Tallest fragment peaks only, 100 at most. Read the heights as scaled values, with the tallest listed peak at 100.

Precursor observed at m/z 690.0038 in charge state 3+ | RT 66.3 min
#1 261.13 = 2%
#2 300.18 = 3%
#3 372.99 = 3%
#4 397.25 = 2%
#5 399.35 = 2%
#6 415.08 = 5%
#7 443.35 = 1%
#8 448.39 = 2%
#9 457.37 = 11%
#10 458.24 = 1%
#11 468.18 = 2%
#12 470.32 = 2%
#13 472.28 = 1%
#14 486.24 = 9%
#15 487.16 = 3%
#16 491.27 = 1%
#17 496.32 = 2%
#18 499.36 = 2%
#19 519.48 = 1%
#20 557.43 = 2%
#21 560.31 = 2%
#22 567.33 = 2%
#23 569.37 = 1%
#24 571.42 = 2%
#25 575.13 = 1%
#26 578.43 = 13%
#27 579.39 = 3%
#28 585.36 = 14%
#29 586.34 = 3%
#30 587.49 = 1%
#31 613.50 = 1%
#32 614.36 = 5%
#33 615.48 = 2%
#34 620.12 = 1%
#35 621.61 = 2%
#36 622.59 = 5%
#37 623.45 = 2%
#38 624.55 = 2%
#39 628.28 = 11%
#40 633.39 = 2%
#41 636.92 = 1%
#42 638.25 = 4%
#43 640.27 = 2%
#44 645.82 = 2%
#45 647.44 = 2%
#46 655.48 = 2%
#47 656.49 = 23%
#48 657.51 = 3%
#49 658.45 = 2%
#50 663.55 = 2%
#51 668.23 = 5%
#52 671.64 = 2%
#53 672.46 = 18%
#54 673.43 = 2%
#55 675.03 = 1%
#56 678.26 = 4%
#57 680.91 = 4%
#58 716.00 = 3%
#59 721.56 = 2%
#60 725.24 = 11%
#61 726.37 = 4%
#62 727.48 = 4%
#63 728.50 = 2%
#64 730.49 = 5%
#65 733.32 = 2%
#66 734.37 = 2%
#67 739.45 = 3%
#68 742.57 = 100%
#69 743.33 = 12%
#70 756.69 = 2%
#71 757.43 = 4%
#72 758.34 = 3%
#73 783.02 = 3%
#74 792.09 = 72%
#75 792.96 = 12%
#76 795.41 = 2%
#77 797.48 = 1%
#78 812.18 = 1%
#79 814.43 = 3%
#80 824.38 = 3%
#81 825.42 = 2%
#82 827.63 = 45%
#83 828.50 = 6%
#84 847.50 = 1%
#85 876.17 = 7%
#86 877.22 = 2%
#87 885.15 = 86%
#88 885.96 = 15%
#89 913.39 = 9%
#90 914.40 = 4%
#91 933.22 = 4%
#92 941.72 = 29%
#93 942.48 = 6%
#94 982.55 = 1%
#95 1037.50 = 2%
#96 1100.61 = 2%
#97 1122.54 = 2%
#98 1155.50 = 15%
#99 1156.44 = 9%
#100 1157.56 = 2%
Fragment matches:
261.13	y2
638.25	y5
725.24	y6
824.38	y7
1155.50	y10
578.43	y10(2+)
656.49	y11(2+)
742.57	y13(2+)
792.09	y14(2+)
827.63	y15(2+)
885.15	y16(2+)
941.72	y17(2+)
628.28	y17(3+)
300.18	b3
415.08	b4
585.36	b6
757.43	b8
913.39	b9
457.37	b9(2+)
672.46	b13(2+)
716.00	b14(2+)
468.18	b5-H2O
567.33	b6-H2O
668.23	b7-H2O
486.24	b5 or y8(2+)
586.34	b6 iso1
726.37	y6 iso1
825.42	y7 iso1
914.40	b9 iso1
1156.44	y10 iso1
Rank 1: DALDAVTARPSFVSFDDNK - almost certain
PTMs: none
Chemical formula: C90H138N24O32
Calculated monoisotopic mass: 2066.9909 Da
Precursor mass error: -0.6 ppm
Bond coverage: 11 of 18
Precursor neutral mass: 2066.990 Da
Residues whose order the peaks leave open: D1-A2, T7-A8, P10-F12, F15-D17, N18-K19

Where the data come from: For digestion, trypsin was used. Instrument: LTQ Orbitrap Velos (fragmentation by CID). Fragment m/z values are accurate only to about 0.5.